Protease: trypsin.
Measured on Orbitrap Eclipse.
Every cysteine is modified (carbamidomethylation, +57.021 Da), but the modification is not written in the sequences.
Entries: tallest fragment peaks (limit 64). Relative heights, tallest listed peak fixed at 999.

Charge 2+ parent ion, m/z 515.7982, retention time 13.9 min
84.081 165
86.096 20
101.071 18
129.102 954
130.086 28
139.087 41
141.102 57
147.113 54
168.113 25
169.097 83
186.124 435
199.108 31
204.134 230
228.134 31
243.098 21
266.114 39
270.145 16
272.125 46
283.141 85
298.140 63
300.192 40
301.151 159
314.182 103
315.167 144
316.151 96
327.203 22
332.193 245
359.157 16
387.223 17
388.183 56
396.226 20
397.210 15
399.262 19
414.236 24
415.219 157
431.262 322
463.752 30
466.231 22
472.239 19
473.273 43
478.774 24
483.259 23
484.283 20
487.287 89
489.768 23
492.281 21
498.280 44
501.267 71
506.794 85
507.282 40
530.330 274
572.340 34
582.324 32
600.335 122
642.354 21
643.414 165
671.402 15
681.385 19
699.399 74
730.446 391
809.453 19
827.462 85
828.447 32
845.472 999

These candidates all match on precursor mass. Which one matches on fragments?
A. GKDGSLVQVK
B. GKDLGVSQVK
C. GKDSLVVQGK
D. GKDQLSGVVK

C. Match counts for b and y ions: 6 for A, 7 for B, 17 for C and 7 for D.

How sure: near certain
Annotated peaks:
* 845.472 = y8
* 129.102 = y1-H2O
* 186.124 = b2
* 730.446 = y7
* 431.262 = y4
* 530.330 = y5
* 332.193 = y3
* 204.134 = y2
* 643.414 = y6
* 84.081 = immonium K-NH3
* 301.151 = b3
* 415.219 = DSLV internal
* 315.167 = y3-NH3
* 600.335 = b6
* 314.182 = y3-H2O
* 316.151 = DSL internal
* 487.287 = y9 2+
* 506.794 = precursor-H2O 2+
* 283.141 = b3-H2O
* 827.462 = b8
* 169.097 = b2-NH3
* 699.399 = b7
* 501.267 = b5
* 298.140 = DSL-H2O internal
* 388.183 = b4
* 147.113 = y1
* 473.273 = a5
* 507.282 = precursor-NH3 2+
* 300.192 = SLV internal
* 572.340 = a6
* 582.324 = b6-H2O
* 828.447 = y8-NH3
* 228.134 = VQ internal
* 130.086 = y1-NH3
* 168.113 = b2-H2O
* 478.774 = y9-NH3 2+
* 414.236 = b8 2+
* 483.259 = b5-H2O
* 327.203 = VVQ internal
* 86.096 = immonium L/I
* 399.262 = SLVV internal
* 809.453 = b8-H2O
* 101.071 = immonium Q